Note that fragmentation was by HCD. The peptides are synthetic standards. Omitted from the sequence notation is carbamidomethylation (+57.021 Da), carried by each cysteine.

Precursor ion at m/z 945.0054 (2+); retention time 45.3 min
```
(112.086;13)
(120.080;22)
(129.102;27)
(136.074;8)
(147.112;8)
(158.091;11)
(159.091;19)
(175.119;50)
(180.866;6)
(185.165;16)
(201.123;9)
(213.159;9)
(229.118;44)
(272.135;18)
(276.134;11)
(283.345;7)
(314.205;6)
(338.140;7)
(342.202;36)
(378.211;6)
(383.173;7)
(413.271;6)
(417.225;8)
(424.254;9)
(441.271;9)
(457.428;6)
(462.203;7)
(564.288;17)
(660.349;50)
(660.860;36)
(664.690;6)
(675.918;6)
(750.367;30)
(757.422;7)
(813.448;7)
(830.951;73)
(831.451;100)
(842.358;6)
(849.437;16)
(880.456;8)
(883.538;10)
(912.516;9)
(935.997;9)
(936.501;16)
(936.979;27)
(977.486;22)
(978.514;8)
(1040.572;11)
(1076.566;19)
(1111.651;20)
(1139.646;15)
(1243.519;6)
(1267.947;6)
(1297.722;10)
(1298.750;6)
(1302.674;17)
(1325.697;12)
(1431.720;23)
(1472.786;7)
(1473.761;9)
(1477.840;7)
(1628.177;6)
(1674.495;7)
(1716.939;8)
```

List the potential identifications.
LDLVESRVQVWFQNR (99%)

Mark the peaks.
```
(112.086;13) Imm-R-NH3
(120.080;22) Imm-F
(129.102;27) ?
(136.074;8) ?
(147.112;8) ?
(158.091;11) y_1-NH3
(159.091;19) Imm-W
(175.119;50) y_1
(180.866;6) ?
(185.165;16) int(LV-CO)
(201.123;9) a_2
(213.159;9) int(LV)
(229.118;44) b_2
(272.135;18) y_2-NH3
(276.134;11) int(FQ)
(283.345;7) ?
(314.205;6) a_3
(338.140;7) ?
(342.202;36) b_3
(378.211;6) ?
(383.173;7) ?
(413.271;6) ?
(417.225;8) y_3
(424.254;9) ?
(441.271;9) b_4
(457.428;6) ?
(462.203;7) ?
(564.288;17) y_4
(660.349;50) y_10^2
(660.860;36) ?
(664.690;6) ?
(675.918;6) ?
(750.367;30) y_5
(757.422;7) ?
(813.448;7) b_7
(830.951;73) y_13^2
(831.451;100) y_13^2 M+1
(842.358;6) ?
(849.437;16) y_6
(880.456;8) ?
(883.538;10) ?
(912.516;9) b_8
(935.997;9) precursor-H2O^2
(936.501;16) precursor-NH3^2
(936.979;27) ?
(977.486;22) y_7
(978.514;8) ?
(1040.572;11) b_9
(1076.566;19) y_8
(1111.651;20) a_10
(1139.646;15) b_10
(1243.519;6) ?
(1267.947;6) ?
(1297.722;10) ?
(1298.750;6) ?
(1302.674;17) y_10-NH3
(1325.697;12) ?
(1431.720;23) y_11-NH3
(1472.786;7) b_12
(1473.761;9) ?
(1477.840;7) ?
(1628.177;6) ?
(1674.495;7) ?
(1716.939;8) ?
```

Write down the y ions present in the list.
y1, y3, y4, y5, y6, y7, y8, y10 and y13.

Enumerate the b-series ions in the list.
b2, b3, b4, b7, b8, b9, b10 and b12.